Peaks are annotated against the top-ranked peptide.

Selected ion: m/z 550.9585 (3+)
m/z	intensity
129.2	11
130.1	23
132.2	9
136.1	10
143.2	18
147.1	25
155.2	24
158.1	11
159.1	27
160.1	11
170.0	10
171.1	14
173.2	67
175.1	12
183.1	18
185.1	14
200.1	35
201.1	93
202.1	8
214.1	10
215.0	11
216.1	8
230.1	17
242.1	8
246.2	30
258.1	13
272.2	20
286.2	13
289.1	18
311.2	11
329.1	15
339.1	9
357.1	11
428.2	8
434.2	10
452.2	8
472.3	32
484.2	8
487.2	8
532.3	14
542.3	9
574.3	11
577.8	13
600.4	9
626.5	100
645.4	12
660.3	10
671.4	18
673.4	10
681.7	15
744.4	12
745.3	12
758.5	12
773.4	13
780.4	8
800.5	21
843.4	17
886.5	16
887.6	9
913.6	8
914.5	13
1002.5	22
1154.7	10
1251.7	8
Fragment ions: 147.1 y1, 246.2 y2, 472.3 y4, 600.4 y5, 671.4 y6, 800.5 y7, 913.6 y8, 1154.7 y11, 577.8 y11 2+, 1251.7 y12, 626.5 y12 2+, 484.2 y14 3+, 201.1 b2, 272.2 b3, 130.1 y1-NH3, 183.1 b2-H2O, 173.2 a2
Interpretation: AEAQPGPSLEAKPEVK (confidence 0.99)
Modified residues: none
Monoisotopic mass: 1649.8625 Da
Intensity explained: 45%
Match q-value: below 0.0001
Species: Prymnesium parvum
Order taken from the database: A1-E2, G6-S8, P13-E14

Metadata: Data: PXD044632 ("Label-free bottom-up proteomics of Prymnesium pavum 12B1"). Origin (species): Prymnesium parvum. Sample conditions: strain: 12B1; material: lyophilized cell pellet; extract: tryptic peptides (urea/SDS lysate). Peptides were generated by digestion with trypsin. Tandem mass spectra were obtained on Orbitrap Fusion by means of HCD fragmentation. Fragment tolerance: 0.5 m/z.